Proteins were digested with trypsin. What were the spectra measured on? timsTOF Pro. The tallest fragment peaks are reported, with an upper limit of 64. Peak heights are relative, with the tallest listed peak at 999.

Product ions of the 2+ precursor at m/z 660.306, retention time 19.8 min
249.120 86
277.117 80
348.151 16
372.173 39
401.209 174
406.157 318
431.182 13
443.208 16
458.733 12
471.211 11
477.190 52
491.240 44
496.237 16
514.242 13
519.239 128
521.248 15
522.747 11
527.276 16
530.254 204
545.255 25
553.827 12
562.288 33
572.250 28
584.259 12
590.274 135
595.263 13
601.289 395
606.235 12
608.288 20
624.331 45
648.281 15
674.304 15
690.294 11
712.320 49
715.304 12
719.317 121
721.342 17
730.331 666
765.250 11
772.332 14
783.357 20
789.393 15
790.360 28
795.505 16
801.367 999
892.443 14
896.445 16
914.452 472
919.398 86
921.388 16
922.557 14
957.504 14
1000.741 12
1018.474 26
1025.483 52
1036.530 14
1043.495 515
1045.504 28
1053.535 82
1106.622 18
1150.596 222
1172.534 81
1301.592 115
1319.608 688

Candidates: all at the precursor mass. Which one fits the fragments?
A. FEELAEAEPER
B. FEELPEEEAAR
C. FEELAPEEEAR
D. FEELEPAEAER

Choice A, FEELAEAEPER. The number of matched b and y ions is 15 for A, 7 for B, 9 for C and 8 for D.

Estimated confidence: confident, 99%
Fragment assignments: 249.120 is a2 | 277.117 is b2 | 372.173 is internal EEL | 401.209 is y3 | 406.157 is b3 | 443.208 is internal EELA | 519.239 is b4 | 530.254 is y4 | 584.259 is y5-NH3 | 590.274 is b5 | 601.289 is y5 | 712.320 is y6-H2O | 719.317 is b6 | 730.331 is y6 | 783.357 is y7-H2O | 790.360 is b7 | 801.367 is y7 | 896.445 is y8-H2O | 914.452 is y8 | 919.398 is b8 | 1025.483 is y9-H2O | 1043.495 is y9 | 1172.534 is y10 | 1319.608 is parent